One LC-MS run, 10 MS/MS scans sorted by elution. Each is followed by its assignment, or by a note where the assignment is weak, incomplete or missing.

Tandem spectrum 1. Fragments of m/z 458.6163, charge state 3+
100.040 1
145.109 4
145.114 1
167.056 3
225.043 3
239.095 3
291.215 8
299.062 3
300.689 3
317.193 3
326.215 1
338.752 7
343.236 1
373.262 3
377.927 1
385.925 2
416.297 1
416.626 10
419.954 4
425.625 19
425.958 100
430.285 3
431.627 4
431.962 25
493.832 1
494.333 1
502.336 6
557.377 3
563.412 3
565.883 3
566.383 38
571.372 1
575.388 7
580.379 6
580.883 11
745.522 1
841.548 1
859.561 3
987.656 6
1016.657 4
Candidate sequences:
- (+144.10)-MAAPAQPK(+144.10)K(+144.10): 40%
Neutral mass: 1372.827 Da
Assigned peaks: 145.109 intact tag, 291.215 y1, 430.285 y5(2+), 563.412 y2, 859.561 y5

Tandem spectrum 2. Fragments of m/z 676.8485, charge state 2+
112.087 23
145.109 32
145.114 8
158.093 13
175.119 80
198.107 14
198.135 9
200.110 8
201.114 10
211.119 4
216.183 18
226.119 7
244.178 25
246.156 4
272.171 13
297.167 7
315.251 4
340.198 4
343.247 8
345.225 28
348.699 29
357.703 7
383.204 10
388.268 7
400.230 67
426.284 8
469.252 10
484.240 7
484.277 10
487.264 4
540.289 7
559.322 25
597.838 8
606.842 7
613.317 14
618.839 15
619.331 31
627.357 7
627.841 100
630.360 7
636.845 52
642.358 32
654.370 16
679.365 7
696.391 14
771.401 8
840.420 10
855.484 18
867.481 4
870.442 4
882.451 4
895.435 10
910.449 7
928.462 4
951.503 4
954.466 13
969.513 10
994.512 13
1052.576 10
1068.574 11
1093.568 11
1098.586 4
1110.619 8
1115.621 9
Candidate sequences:
- (+144.10)-VVT(+79.97)NARSPGAR at M+1: 85%
Monoisotopic mass: 1350.6891 Da; Neutral mass: 1351.682 Da (M+1 peak)
Assigned peaks: 112.087 imm(R-17), 145.109 intact tag, 158.093 y1-17, 175.119 y1, 216.183 a1, 226.119 internal PGA, 244.178 b1, 246.156 y2, 315.251 a2, 343.247 b2, 348.699 y7-18(2+), 357.703 y7(2+), 383.204 y4-17, 400.230 y4, 426.284 b3-98, 469.252 y5-18, 487.264 y5, 696.391 y7-18

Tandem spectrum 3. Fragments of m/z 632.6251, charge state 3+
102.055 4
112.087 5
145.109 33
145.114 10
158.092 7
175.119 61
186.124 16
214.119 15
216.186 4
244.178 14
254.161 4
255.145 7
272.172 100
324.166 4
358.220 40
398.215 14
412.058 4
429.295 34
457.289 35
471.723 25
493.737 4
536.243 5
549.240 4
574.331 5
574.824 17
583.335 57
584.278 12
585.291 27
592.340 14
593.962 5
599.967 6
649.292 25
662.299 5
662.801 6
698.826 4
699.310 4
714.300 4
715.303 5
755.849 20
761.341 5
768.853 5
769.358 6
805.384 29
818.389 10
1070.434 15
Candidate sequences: no peptide assigned
Neutral mass: 1894.853 Da

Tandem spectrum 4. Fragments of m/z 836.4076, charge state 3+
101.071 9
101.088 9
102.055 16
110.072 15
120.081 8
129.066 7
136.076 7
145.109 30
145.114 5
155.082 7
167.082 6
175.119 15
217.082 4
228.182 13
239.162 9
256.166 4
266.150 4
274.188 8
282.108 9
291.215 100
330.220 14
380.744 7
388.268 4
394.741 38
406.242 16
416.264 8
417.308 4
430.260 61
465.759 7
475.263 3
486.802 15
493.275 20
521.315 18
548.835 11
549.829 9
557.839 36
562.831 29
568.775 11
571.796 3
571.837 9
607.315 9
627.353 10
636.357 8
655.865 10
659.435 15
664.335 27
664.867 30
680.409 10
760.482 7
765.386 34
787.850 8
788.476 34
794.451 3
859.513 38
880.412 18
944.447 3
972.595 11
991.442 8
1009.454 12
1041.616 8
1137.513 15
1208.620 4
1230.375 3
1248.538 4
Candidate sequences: no peptide assigned
Neutral mass: 2506.201 Da

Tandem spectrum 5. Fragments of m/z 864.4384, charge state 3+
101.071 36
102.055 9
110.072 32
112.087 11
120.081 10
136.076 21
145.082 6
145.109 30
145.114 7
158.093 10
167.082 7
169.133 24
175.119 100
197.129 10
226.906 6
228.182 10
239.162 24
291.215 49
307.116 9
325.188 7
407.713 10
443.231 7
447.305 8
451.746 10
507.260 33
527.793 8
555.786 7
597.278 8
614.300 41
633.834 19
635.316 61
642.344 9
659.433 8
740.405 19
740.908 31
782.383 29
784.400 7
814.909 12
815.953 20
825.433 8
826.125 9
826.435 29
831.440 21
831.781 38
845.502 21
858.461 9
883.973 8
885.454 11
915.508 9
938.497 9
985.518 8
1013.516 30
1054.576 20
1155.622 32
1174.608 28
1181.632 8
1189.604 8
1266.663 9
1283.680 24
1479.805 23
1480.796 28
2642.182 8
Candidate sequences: no confident match
Neutral mass: 2590.293 Da

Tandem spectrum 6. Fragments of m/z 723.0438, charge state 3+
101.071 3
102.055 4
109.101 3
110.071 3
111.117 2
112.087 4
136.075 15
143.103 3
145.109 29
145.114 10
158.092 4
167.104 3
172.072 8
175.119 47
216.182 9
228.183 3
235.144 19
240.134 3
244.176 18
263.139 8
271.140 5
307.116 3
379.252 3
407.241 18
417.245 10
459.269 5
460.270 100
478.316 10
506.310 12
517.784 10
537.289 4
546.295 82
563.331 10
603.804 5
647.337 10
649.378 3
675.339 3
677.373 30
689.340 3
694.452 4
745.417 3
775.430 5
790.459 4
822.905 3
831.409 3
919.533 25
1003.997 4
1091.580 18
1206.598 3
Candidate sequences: none found
Neutral mass: 2166.110 Da

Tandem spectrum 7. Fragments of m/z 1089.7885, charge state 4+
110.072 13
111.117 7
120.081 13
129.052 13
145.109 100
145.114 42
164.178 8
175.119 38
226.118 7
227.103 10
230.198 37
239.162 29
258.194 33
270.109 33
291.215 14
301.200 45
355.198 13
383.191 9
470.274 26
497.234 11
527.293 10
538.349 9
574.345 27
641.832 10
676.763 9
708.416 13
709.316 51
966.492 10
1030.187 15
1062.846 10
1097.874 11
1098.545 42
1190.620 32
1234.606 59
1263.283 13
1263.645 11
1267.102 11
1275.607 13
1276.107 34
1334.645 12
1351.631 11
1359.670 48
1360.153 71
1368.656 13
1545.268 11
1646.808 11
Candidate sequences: unknown
Neutral mass: 4355.125 Da

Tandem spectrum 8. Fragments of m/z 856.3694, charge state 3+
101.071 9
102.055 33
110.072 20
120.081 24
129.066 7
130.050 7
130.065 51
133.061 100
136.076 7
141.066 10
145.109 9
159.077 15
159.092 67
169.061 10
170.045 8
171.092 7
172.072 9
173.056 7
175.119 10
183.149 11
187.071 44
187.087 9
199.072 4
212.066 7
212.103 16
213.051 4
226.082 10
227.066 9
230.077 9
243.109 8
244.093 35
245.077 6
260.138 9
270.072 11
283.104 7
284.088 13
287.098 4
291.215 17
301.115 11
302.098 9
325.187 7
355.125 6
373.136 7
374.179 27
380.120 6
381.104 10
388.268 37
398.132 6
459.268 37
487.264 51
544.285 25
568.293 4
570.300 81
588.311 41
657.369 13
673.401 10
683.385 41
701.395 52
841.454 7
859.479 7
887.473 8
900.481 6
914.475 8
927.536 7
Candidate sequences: unassigned
Neutral mass: 2566.086 Da

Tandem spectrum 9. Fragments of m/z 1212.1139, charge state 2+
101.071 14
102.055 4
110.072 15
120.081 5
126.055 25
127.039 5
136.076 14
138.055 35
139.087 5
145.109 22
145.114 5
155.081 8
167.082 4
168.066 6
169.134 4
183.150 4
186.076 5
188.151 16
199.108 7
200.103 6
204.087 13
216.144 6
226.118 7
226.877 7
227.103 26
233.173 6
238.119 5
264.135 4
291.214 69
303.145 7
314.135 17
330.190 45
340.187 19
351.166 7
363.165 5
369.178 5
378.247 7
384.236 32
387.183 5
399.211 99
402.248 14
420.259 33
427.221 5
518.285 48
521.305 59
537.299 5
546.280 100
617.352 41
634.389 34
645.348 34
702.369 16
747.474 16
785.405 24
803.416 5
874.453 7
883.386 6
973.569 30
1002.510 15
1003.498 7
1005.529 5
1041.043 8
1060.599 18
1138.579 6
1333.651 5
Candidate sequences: unassigned
Neutral mass: 2422.213 Da

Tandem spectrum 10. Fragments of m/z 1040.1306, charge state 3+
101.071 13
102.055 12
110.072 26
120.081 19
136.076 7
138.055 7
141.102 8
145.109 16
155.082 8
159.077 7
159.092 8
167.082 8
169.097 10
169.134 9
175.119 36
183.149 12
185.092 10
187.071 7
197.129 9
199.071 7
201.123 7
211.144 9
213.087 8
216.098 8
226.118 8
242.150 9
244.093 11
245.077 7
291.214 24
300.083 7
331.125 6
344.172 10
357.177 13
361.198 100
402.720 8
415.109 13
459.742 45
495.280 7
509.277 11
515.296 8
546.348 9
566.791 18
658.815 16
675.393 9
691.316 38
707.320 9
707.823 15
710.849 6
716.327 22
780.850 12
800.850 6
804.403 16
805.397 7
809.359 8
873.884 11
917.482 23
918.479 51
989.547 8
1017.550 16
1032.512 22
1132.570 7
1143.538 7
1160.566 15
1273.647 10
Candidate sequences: no reliable match
Neutral mass: 3117.370 Da

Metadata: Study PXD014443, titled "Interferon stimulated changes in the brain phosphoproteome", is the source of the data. The sample analysed here came from Mus musculus. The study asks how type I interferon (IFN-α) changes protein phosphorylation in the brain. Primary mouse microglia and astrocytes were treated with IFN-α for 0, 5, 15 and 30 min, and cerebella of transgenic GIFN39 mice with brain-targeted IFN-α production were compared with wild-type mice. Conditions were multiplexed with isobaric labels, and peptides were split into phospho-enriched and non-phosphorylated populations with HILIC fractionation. The sample: material: primary astrocytes; extract: singly phosphorylated peptides; fraction: 2. Digestion enzyme: trypsin. Instrument: Q Exactive.